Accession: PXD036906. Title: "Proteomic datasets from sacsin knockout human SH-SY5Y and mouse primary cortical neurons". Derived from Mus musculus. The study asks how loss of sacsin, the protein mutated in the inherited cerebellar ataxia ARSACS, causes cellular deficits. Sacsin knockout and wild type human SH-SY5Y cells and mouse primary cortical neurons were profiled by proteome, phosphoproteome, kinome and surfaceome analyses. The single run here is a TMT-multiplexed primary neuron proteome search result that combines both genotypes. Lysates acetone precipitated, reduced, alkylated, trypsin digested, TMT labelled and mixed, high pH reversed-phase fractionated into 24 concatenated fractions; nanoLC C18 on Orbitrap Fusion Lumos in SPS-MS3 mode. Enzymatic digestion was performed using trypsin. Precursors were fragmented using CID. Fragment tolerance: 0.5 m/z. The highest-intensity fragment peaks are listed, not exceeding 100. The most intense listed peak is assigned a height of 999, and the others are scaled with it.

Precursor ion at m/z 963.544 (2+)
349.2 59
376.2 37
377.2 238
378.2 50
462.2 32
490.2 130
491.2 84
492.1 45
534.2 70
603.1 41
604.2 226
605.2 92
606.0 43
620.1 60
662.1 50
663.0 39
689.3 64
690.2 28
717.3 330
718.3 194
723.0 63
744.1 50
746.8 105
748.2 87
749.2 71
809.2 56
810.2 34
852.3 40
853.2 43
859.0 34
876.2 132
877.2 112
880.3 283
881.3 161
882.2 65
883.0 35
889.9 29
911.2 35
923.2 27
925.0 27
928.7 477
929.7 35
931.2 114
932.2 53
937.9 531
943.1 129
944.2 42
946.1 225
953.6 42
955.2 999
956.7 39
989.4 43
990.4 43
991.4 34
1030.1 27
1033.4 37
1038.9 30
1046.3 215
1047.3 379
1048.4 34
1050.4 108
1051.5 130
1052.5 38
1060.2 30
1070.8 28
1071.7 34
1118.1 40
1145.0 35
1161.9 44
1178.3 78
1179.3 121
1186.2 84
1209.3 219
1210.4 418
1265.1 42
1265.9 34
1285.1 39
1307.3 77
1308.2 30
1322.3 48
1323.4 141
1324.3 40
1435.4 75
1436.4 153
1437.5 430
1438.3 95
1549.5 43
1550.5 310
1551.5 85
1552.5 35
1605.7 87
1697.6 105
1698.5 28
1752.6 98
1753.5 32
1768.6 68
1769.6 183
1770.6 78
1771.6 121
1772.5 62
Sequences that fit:
1. (tmt)-FINLYGLQQQGIFR | 99%
Formula: C88[13C]4H141N22[15N]O22
Matched intensity: 37%
Backbone bonds with an ion: 9 of 13
Protein: SLIT-ROBO Rho GTPase-activating protein 3 (Srgap3, Q812A2)
Organism: Mus musculus
Order taken from the database: Q10-R14
What each peak is: [(955.2, "prec-NH3++"), (717.3, "b4"), (880.3, "b5"), (377.2, "b1"), (604.2, "b3"), (1209.3, "y10"), (1046.3, "y9"), (718.3, "b4 isotope"), (881.3, "b5 isotope"), (1436.4, "y12"), (876.2, "y7"), (490.2, "b2"), (1050.4, "b7"), (605.2, "b3 isotope"), (748.2, "y6"), (689.3, "a4"), (620.1, "y5"), (349.2, "a1"), (378.2, "b1 isotope"), (989.4, "y8"), (1549.5, "y13"), (603.1, "y5-NH3"), (852.3, "a5"), (1033.4, "b7-NH3"), (462.2, "a2")]